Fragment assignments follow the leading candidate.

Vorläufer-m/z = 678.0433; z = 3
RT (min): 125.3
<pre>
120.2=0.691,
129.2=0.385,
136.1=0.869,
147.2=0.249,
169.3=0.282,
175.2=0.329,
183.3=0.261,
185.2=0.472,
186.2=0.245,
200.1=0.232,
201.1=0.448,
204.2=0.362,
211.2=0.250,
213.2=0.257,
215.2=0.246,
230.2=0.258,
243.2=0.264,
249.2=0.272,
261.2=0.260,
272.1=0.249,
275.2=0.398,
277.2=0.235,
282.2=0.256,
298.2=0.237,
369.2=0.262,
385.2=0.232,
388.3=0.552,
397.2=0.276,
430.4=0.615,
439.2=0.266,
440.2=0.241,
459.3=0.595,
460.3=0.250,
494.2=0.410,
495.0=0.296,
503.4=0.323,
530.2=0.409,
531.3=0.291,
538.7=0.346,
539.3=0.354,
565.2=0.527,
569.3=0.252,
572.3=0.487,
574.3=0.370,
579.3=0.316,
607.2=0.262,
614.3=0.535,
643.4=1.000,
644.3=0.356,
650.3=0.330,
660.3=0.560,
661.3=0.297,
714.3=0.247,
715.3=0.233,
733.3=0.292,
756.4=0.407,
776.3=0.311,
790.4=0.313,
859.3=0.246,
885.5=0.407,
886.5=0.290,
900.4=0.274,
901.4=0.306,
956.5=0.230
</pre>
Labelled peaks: 136.1 immonium Y; 147.2 y1; 204.2 y2; 230.2 y5(2+); 261.2 b2; 275.2 y3; 388.3 y4; 459.3 y5; 460.3 y5 13C; 538.7 b10(2+); 569.3 y12-H2O(2+); 572.3 y6; 574.3 b5 or b11(2+); 643.4 y7; 644.3 y7 13C; 756.4 y8; 776.3 b7; 885.5 y9; 956.5 y10
Proposed sequence: YPIVTMATQAAELALALAGK, probability 0.99
Modifications: none
Formula: C92H154N22O27S
Explained intensity: 35%
Bond coverage: 12 of 19
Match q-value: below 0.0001

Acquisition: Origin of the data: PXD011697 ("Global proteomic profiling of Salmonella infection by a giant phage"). Sample: Salmonella phage SPN3US. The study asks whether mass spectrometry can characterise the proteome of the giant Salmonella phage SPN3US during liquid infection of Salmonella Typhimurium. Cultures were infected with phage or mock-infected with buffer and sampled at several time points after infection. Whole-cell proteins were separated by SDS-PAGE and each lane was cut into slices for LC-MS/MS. Recorded for this sample: material: cells; medium: M9CA medium with glucose. Proteins were subjected to digestion with trypsin. Source instrument: Orbitrap Fusion Lumos. Fragment tolerance: 0.5 m/z.